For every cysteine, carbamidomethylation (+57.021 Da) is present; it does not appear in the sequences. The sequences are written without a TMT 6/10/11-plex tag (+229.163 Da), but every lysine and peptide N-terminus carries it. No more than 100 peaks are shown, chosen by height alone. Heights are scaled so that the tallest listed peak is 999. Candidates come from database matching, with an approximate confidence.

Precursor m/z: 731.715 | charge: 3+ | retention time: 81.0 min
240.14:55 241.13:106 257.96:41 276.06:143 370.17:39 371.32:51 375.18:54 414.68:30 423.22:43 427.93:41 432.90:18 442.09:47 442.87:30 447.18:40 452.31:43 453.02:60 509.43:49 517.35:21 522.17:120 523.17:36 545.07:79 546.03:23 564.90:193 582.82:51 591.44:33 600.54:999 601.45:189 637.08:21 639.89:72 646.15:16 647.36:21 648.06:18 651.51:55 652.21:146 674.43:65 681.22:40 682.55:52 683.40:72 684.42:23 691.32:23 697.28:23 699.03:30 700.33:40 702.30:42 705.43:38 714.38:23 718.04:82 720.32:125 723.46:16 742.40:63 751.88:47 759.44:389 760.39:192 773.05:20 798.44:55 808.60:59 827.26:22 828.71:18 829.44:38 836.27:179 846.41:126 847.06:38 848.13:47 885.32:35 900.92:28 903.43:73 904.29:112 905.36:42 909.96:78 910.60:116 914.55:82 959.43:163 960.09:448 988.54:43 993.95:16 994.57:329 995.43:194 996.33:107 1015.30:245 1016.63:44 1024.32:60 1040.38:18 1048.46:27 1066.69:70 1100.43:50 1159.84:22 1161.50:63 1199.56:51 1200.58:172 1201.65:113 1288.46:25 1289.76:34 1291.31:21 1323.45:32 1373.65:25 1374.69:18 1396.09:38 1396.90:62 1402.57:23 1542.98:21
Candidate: DTVTISGPQAPVFEFVEQ
Chance of being right: 99%
PTMs: only the fixed ones
Share of listed intensity explained: 42%
Source protein: Fatty acid synthase (FASN, P49327)
Organism: Homo sapiens
Precursor neutral mass: 2192.123 Da
Order taken from the database: D1-I5, P8-Q9, P11-V12, F13-E14, E17-Q18
Peaks accounted for: 276.06 y2, 375.18 y3, 517.35 a3, 522.17 y4, 523.17 y4+i, 564.90 b9²⁺, 600.54 b10²⁺, 759.44 b5, 760.39 b5+i, 798.44 y6, 836.27 b14²⁺, 846.41 b6, 903.43 b7, 909.96 b15²⁺, 959.43 b16²⁺, 994.57 y8, 995.43 y8+i, 1048.46 y9-NH3, 1199.56 b10

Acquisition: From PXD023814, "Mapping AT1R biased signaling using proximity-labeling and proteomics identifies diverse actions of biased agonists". The sample derives from Homo sapiens. Experimental condition: material: cells (streptavidin-enriched proximity-labeled proteins); genotype: doxycycline-inducible AT1R-APEX overexpression; extract: biotin-streptavidin enrichment; method: TMT multiplexed labeling, Orbitrap. Protein digestion was performed with trypsin. The spectra were recorded with CID fragmentation. Fragment tolerance: 0.5 m/z.